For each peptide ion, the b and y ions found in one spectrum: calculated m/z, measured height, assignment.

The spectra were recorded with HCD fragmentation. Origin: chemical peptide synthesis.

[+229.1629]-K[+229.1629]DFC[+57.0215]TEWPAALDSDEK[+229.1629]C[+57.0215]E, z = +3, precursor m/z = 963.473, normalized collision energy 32
308.091 | 2 y2
351.731 | 15 b2²⁺
425.265 | 2 b3²⁺
505.281 | 6 b4²⁺
555.805 | 11 b5²⁺
587.428 | 3 b1
620.326 | 100 b6²⁺
665.349 | 9 y3
702.455 | 5 b2
713.365 | 56 b7²⁺
732.348 | 12 y11²⁺
761.892 | 10 b8²⁺
794.392 | 13 y4
797.410 | 19 b9²⁺
825.388 | 4 y12²⁺
832.929 | 11 b10²⁺
889.471 | 2 b11²⁺
909.419 | 5 y5
946.984 | 4 b12²⁺
996.451 | 15 y6
1009.554 | 2 b4
1048.014 | 1 b14²⁺
1111.478 | 17 y7
1224.562 | 12 y8
1239.644 | 15 b6
1295.599 | 9 y9
1366.636 | 7 y10
1425.724 | 6 b7
1463.689 | 17 y11

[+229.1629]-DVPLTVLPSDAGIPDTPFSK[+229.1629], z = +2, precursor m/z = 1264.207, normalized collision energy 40
345.197 | 100 b1
376.276 | 21 y1
444.266 | 82 b2
463.308 | 24 y2
610.376 | 6 y3
654.402 | 28 b4
707.429 | 69 y4
755.450 | 62 b5
808.477 | 57 y5
854.518 | 43 b6
967.603 | 34 b7
1020.556 | 93 y7
1064.655 | 1 b8
1133.640 | 4 y8
1190.662 | 6 y9
1261.699 | 10 y10
1266.714 | 4 b10
1337.751 | 1 b11
1376.726 | 2 y11
1394.773 | 5 b12
1463.758 | 1 y12
1507.857 | 3 b13
1560.811 | 14 y13
1673.895 | 2 y14

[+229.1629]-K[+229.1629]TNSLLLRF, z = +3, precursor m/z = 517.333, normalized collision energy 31
166.086 | 10 y1
294.218 | 14 b1²⁺
322.187 | 2 y2
344.742 | 5 b2²⁺
401.763 | 14 b3²⁺
435.271 | 4 y3
445.279 | 25 b4²⁺
501.821 | 67 b5²⁺
548.355 | 9 y4
558.363 | 100 b6²⁺
614.905 | 46 b7²⁺
748.472 | 10 y6
862.515 | 7 y7
963.562 | 12 y8

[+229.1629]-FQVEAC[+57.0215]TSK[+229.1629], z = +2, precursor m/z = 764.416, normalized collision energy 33
376.276 | 47 y1
377.239 | 51 b1
463.308 | 23 y2
505.297 | 65 b2
564.355 | 27 y3
604.366 | 35 b3
724.386 | 100 y4
733.408 | 61 b4
795.423 | 39 y5
804.445 | 21 b5
924.466 | 41 y6
964.476 | 13 b6
1023.534 | 22 y7
1065.524 | 8 b7
1151.593 | 26 y8
1152.556 | 11 b8

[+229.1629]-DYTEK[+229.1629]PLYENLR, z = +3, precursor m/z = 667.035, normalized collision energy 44
175.119 | 94 y1
288.203 | 17 y2
345.197 | 100 b1
402.246 | 38 y3
508.260 | 31 b2
531.289 | 7 y4
548.308 | 66 b5²⁺
596.834 | 11 b6²⁺
609.308 | 31 b3
631.377 | 9 y8²⁺
653.376 | 23 b7²⁺
694.352 | 15 y5
734.908 | 5 b8²⁺
738.351 | 37 b4
799.429 | 4 b9²⁺
807.436 | 5 y6
827.954 | 5 y11²⁺
856.451 | 3 b10²⁺
904.489 | 38 y7

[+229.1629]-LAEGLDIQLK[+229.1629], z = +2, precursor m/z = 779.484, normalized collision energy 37
343.254 | 50 b1
376.276 | 54 y1
414.291 | 33 b2
489.360 | 36 y2
543.334 | 33 b3
600.355 | 24 b4
617.418 | 30 y3
713.440 | 15 b5
730.502 | 46 y4
828.466 | 100 b6
845.529 | 17 y5
941.551 | 23 b7
958.613 | 9 y6
1015.635 | 21 y7
1069.609 | 30 b8
1144.677 | 11 y8
1182.693 | 10 b9
1215.715 | 22 y9

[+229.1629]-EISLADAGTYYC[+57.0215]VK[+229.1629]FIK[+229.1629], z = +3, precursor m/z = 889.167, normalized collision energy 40
359.213 | 99 b1
376.276 | 100 y1
472.297 | 43 b2
489.360 | 34 y2
497.347 | 7 y4²⁺
546.881 | 5 y5²⁺
559.329 | 55 b3
626.896 | 8 y6²⁺
636.428 | 27 y3
672.413 | 37 b4
708.428 | 10 y7²⁺
743.450 | 26 b5
858.477 | 66 b6
904.513 | 9 y11²⁺
929.514 | 18 b7
986.536 | 20 b8
993.686 | 12 y4
1015.537 | 10 b14²⁺
1087.583 | 15 b9
1092.755 | 6 y5
1250.647 | 7 b10
1252.785 | 8 y6
1415.849 | 5 y7

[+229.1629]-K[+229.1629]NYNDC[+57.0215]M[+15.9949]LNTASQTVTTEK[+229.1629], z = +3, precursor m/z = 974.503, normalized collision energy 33
294.218 | 3 b1²⁺
351.239 | 4 b2²⁺
376.276 | 57 y1
432.771 | 5 b3²⁺
489.792 | 12 b4²⁺
505.318 | 32 y2
547.306 | 100 b5²⁺
587.428 | 13 b1
606.366 | 48 y3
627.321 | 66 b6²⁺
700.839 | 27 b7²⁺
701.471 | 8 b2
707.414 | 86 y4
757.381 | 11 b8²⁺
806.482 | 39 y5
814.402 | 19 b9²⁺
834.937 | 1 y13²⁺
864.534 | 5 b3
864.926 | 8 b10²⁺
900.445 | 4 b11²⁺
907.530 | 36 y6
943.961 | 2 b12²⁺
978.577 | 11 b4
1035.588 | 14 y7
1093.604 | 32 b5
1122.620 | 32 y8
1193.657 | 15 y9
1253.635 | 9 b6
1294.705 | 9 y10
1400.670 | 4 b7
1408.748 | 8 y11
1513.754 | 2 b8

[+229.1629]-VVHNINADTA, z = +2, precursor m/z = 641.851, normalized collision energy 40
191.103 | 15 y2
329.239 | 31 b1
396.750 | 73 b5²⁺
428.307 | 92 b2
453.772 | 96 b6²⁺
489.290 | 42 b7²⁺
546.804 | 42 b8²⁺
565.366 | 100 b3
679.409 | 69 b4
792.493 | 15 b5
906.536 | 12 b6
1092.600 | 4 b8

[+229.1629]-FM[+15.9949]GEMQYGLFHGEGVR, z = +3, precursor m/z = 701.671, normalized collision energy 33
175.119 | 25 y1
274.187 | 2 y2
327.670 | 84 y6²⁺
331.209 | 28 y3
377.239 | 8 b1
401.204 | 40 y7²⁺
457.746 | 15 y8²⁺
460.251 | 9 y4
486.257 | 27 y9²⁺
517.273 | 100 y5
524.274 | 14 b2
567.788 | 23 y10²⁺
581.295 | 11 b3
631.817 | 3 y11²⁺
654.332 | 94 y6
697.338 | 9 y12²⁺
710.338 | 80 b4
761.859 | 4 y13²⁺
790.370 | 2 y14²⁺
793.870 | 2 b11²⁺
801.400 | 76 y7
841.379 | 40 b5
914.484 | 21 y8
969.437 | 43 b6
971.506 | 64 y9
1132.500 | 4 b7
1134.569 | 29 y10
1189.522 | 18 b8
1262.628 | 5 y11
1302.606 | 8 b9
1393.668 | 2 y12
1449.674 | 5 b10